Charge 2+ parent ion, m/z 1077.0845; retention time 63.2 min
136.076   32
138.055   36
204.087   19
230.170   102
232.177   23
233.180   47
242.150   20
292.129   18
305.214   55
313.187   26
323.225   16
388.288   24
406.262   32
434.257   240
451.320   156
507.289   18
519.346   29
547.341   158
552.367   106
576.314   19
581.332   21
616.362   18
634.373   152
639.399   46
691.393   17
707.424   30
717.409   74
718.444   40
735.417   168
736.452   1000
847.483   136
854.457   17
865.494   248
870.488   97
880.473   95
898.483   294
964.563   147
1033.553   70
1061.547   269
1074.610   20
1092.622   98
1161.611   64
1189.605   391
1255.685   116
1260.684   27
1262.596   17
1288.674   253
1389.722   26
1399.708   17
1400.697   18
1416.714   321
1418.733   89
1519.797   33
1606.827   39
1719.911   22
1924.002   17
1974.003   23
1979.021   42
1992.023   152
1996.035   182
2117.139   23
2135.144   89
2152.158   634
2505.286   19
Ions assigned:
451.320 y1 +K[+304.2071]
552.367 y2 +T
639.399 y3 +S
736.452 y4 +P
865.494 y5 +E
964.563 y6 +V
1092.622 y7 +Q
1255.685 y8 +Y
1519.797 y10 +TY
1606.827 y11 +S
1719.911 y12 +L
434.257 b1 +[+304.2071]-E
547.341 b2 +L
634.373 b3 +S
735.417 b4 +T
898.483 b5 +Y
1061.547 b6 +Y
1189.605 b7 +Q
1288.674 b8 +V
718.444 y4-H2O
847.483 y5-H2O
1074.610 y7-H2O
616.362 b3-H2O
717.409 b4-H2O
880.473 b5-H2O
1399.708 b9-H2O
1400.697 b9-NH3
406.262 a1
519.346 a2
707.424 a4
870.488 a5
1033.553 a6
1161.611 a7
1260.684 a8
292.129 int(YQ)
136.076 imm(Y)
305.214 tag ion
First choice: [+304.2071]-ELSTYYQVEPSTK[+304.2071] (very strong, 99%)
Mods: a TMTpro tag on the N-terminus and a TMTpro tag on K13; Chemical formula: C85[13C]14H155N17[15N]4O31; Theoretical neutral mass: 2152.1549 Da; Explained intensity: 70%; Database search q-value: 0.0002; Protein's organism: Rattus norvegicus; Order taken from the database: none

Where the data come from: Origin (species): Rattus norvegicus. Recorded for this sample: material: hippocampus; time: young adult (8 weeks old at start); tmt mix: ethanol gavage and water gavage rats; fraction: 24. Digestion protease: trypsin. Source instrument: Q Exactive HF.